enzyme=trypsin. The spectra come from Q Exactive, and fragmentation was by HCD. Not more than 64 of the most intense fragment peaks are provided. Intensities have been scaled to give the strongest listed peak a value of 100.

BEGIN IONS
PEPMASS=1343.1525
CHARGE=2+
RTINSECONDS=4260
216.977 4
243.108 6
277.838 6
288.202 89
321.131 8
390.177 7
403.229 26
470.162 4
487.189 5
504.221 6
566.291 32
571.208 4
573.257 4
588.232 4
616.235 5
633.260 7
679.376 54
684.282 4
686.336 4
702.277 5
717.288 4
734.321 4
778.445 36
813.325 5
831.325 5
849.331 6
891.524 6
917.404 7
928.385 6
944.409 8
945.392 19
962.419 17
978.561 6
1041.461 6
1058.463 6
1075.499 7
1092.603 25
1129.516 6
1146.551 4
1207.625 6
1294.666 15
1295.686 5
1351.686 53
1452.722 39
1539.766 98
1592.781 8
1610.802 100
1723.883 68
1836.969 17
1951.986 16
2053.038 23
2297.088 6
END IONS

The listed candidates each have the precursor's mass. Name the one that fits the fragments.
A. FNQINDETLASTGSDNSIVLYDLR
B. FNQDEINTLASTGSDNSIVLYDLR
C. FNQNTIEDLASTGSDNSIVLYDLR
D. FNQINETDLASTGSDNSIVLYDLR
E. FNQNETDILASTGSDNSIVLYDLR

E (FNQNETDILASTGSDNSIVLYDLR). Looking at matched b and y ions, we get 19 for A, 19 for B, 20 for C, 19 for D and 25 for E.

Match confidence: firm, 99%
Labelled peaks: 288.202 = y2, 403.229 = y3, 566.291 = y4, 679.376 = y5, 778.445 = y6, 891.524 = y7, 978.561 = y8, 1092.603 = y9, 1207.625 = y10, 1294.666 = y11, 1351.686 = y12, 1452.722 = y13, 1539.766 = y14, 1610.802 = y15, 1723.883 = y16, 1836.969 = y17, 1951.986 = y18, 2053.038 = y19, 390.177 = b3, 504.221 = b4, 633.260 = b5, 849.331 = b7, 962.419 = b8, 1075.499 = b9, 1146.551 = b10, 1592.781 = y15-18, 487.189 = b4-17, 616.235 = b5-17, 717.288 = b6-17, 831.325 = b7-18, 944.409 = b8-18, 945.392 = b8-17, 1058.463 = b9-17, 1129.516 = b10-17, 243.108 = int NQ